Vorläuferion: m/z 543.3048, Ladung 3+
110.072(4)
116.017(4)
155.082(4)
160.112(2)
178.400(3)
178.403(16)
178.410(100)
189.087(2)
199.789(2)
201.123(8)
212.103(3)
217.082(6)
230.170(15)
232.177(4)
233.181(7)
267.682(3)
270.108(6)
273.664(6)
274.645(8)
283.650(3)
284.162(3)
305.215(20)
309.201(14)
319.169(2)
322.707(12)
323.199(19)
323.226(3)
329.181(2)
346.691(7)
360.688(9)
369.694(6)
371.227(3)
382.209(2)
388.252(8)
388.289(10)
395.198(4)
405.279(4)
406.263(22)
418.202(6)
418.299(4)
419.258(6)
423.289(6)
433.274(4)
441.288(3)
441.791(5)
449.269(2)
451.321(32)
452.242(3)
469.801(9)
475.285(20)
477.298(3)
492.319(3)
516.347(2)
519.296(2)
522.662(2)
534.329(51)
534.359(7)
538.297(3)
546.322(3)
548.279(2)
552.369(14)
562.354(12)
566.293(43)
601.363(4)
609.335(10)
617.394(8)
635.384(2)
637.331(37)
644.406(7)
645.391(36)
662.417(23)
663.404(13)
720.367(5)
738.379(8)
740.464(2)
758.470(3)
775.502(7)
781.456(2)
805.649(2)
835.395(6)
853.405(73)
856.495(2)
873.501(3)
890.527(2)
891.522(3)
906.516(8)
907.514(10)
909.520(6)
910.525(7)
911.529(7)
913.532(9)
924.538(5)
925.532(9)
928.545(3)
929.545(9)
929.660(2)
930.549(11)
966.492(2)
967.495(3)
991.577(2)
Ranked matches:
  (tmtpro)-TC(cam)ATDLQT(-h2o)K(tmtpro) 0.85
Mods: a TMTpro tag on the N-terminus, carbamidomethylation on C2, dehydration on T8 and a TMTpro tag on K9
Molecular formula: C57[13C]14H120N14[15N]4O22S
Error: +1.8 ppm
Bond coverage: 8 of 8
Source protein: 3'(2'),5'-bisphosphate nucleotidase 1 (BPNT1, O95861)
Neutral mass: 1626.893 Da
Fragment assignments:
451.321 y1 +K(tmtpro)
534.359 y2 +T(-h2o)
267.682 y2++
662.417 y3 +Q
775.502 y4 +L
388.252 y4++
890.527 y5 +D
991.577 y6 +T
406.263 b1 +(tmtpro)-T
566.293 b2 +C(cam)
637.331 b3 +A
738.379 b4 +T
853.405 b5 +D
966.492 b6 +L
516.347 y2-H2O
644.406 y3-H2O
645.391 y3-NH3
322.707 y3-H2O++
323.199 y3-NH3++
758.470 y4-NH3
873.501 y5-NH3
548.279 b2-H2O
720.367 b4-H2O
835.395 b5-H2O
538.297 a2
609.335 a3
305.215 whole tag
967.495 b6 13C

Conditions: Taxonomy: Homo sapiens. Experimental condition: strain: HCT116; material: cell lysate; extract: soluble fraction after 48-58 °C heat gradient; multiplexed treatments: water control, O-acetyl-ADP-ribose, ADP-ribose, nicotinamide, NAD, AMP (1 mM each). The proteins had been digested by trypsin. Peptides were fragmented with HCD and the spectra were recorded on Orbitrap Fusion Lumos.